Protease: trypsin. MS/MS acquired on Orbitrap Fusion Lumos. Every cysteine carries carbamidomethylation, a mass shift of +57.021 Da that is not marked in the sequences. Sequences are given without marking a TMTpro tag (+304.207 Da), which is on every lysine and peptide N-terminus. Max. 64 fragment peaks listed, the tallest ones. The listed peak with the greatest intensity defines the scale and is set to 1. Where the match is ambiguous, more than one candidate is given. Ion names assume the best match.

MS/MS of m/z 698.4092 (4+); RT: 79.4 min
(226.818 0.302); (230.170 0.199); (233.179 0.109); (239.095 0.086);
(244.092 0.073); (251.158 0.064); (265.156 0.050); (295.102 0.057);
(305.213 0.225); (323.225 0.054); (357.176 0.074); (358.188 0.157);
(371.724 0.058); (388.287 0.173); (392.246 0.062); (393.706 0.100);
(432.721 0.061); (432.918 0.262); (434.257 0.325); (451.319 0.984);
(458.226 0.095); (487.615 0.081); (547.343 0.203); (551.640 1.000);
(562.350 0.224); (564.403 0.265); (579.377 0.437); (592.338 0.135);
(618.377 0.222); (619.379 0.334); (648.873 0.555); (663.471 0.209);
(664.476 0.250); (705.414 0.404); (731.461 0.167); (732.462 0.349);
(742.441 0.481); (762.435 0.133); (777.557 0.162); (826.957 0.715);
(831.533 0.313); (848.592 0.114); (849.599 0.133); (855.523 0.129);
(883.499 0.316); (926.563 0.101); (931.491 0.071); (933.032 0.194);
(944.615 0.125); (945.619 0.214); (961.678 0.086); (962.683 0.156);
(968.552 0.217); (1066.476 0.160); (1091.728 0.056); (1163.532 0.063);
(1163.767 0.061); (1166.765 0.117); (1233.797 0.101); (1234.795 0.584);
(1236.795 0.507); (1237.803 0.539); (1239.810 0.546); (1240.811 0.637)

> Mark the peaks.
305.213 is tag ion, 357.176 is int. LNE, 371.724 is y3^2, 434.257 is b1, 451.319 is y1, 562.350 is y2-NH3, 579.377 is y2, 648.873 is b6^2, 705.414 is b7^2, 742.441 is y3, 762.435 is b8^2, 826.957 is b9^2, 855.523 is y4, 883.499 is b10^2, 926.563 is y5, 933.032 is b11^2, 968.552 is b12^2

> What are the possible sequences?
ESTQNKLNEIVAIYQK
Conf.: high

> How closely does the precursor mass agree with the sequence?
The m/z calculates to 698.4100, so the error is -1.1 ppm.

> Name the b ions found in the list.
b1, b6, b7, b8, b9, b10, b11 and b12.